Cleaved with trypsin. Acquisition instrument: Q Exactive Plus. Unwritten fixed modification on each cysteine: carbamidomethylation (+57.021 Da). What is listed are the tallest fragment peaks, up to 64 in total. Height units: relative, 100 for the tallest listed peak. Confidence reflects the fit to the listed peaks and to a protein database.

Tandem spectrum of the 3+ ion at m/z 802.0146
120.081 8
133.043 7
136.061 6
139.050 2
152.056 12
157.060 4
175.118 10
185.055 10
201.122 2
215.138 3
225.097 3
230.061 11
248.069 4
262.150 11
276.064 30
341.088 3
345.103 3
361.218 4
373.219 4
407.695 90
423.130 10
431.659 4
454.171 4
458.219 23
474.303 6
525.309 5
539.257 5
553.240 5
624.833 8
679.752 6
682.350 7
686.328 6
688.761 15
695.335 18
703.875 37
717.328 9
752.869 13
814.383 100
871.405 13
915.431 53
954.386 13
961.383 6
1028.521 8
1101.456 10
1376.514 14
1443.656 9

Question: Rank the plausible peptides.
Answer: CDFGSASHVADNDITPY(ph)LVSR
Reliability: 0.99

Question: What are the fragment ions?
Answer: 120.081 [immonium F], 133.043 [a1], 175.118 [y1], 215.138 [internal IT], 225.097 [internal SH], 248.069 [a2], 262.150 [y2], 276.064 [b2], 341.088 [internal PY(ph)], 345.103 [internal DND], 361.218 [y3], 407.695 [y6 2+], 423.130 [b3], 431.659 [b8 2+], 454.171 [internal PY(ph)L], 458.219 [y7 2+], 474.303 [y4], 553.240 [internal PY(ph)LV], 679.752 [b13-H2O 2+], 688.761 [b13 2+], 717.328 [y5], 814.383 [y6], 915.431 [y7], 961.383 [b9], 1028.521 [y8], 1376.514 [b13], 1443.656 [y12]

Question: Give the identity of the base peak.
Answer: m/z 814.383 is assigned as y6, that is, the last 6 residues (PYLVSR), charge 1+.